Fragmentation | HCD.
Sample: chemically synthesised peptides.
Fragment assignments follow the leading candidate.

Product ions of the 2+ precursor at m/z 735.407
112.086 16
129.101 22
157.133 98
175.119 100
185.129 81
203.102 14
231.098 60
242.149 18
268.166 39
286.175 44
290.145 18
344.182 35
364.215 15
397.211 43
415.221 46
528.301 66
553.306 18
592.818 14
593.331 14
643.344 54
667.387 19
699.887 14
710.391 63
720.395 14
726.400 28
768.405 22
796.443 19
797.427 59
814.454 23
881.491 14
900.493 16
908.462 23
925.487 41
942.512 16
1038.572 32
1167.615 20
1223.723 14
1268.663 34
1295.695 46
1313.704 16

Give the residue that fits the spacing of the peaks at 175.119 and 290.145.
The gap amounts to 115.026; the matching residue is aspartate (D) at residue mass 115.027.

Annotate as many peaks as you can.
y1 175.119, y2 290.145, y6++ 364.215, y7 814.454, y8 942.512, y10++ 592.818, y11++ 643.344, y12++ 699.887, b2 185.129, b3 286.175, b4 415.221, b5 528.301, b12 1295.695, y6-NH3 710.391, y7-H2O 796.443, y7-NH3 797.427, y8-NH3 925.487, y9-NH3 1038.572, y10-NH3 1167.615, y11-NH3 1268.663, b3-H2O 268.166, b4-H2O 397.211, a2 157.133, p-H2O++ 726.400, int. TE-CO 203.102, int. TE 231.098, int. LQ 242.149, int. ITE 344.182, int. PALRD 553.306, imm. R-NH3 112.086

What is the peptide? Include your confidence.
AITELQSPALRDR [very high, 99%]

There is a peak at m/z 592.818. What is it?
m/z 592.818 is y10++: the last 10 residues (ELQSPALRDR), charge 2+.